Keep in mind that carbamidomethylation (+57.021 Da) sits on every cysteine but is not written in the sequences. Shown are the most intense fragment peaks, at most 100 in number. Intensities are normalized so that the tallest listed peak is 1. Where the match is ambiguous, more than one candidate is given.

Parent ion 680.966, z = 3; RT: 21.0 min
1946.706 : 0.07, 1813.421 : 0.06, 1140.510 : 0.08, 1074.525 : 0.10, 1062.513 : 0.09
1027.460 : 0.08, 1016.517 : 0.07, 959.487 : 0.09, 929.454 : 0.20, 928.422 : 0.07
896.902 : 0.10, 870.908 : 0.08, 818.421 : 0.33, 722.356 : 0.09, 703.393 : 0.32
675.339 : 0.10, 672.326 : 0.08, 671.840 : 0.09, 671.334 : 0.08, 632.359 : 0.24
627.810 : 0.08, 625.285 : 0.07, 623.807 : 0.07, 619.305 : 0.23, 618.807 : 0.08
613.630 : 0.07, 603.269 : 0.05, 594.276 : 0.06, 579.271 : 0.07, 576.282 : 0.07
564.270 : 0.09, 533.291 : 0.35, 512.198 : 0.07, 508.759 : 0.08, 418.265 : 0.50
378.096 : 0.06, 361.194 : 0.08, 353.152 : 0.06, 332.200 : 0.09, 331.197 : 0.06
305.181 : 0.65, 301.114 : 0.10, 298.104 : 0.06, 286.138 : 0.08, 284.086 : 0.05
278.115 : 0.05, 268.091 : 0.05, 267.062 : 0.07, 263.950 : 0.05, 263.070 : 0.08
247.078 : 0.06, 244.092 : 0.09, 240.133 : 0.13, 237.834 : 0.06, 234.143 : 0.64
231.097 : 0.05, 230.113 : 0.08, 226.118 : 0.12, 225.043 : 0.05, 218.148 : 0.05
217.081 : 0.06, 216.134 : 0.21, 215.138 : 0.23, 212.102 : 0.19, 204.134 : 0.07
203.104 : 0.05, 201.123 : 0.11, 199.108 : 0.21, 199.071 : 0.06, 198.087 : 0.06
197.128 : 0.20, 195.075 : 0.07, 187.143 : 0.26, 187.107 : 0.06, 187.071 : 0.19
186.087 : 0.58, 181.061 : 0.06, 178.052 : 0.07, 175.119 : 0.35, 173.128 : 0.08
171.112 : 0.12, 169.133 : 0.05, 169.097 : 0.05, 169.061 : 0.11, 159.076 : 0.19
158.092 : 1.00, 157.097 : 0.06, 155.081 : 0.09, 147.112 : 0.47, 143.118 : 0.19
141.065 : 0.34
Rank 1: NADM(ox)DEKM(ox)QQDAVDIASK (very strong, 99%)
Formula: C80H133N23O35S2; Intensity explained: 56%; Cleavages seen: 11 of 17; From protein: Dynein light chain (PTTT1_LOCUS35766, A0A8J9SDP2); Residues: 11-28; Residues whose order the peaks leave open: N1-A2, M4-E6, K7-Q10
Peak annotations:
147.11  y1
234.14  y2
305.18  y3
418.27  y4
533.29  y5
632.36  y6
703.39  y7
818.42  y8
675.34  y12^2
186.09  b2
301.11  b3
216.13  y2-H2O
201.12  y4-NH3^2
929.45  y9-NH3
169.06  b2-NH3
284.09  b3-NH3
158.09  a2
141.07  int AS-H2O
143.12  int AV-CO
159.08  int AS
171.11  int AV
187.07  int AD
244.09  int QD
263.07  int DM(ox)
286.14  int DAV
378.10  int DM(ox)D

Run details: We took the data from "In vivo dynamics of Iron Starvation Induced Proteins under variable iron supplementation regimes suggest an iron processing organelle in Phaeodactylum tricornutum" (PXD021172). The sample derives from Phaeodactylum tricornutum. Proteolysis: trypsin. The instrument used was Q Exactive Plus.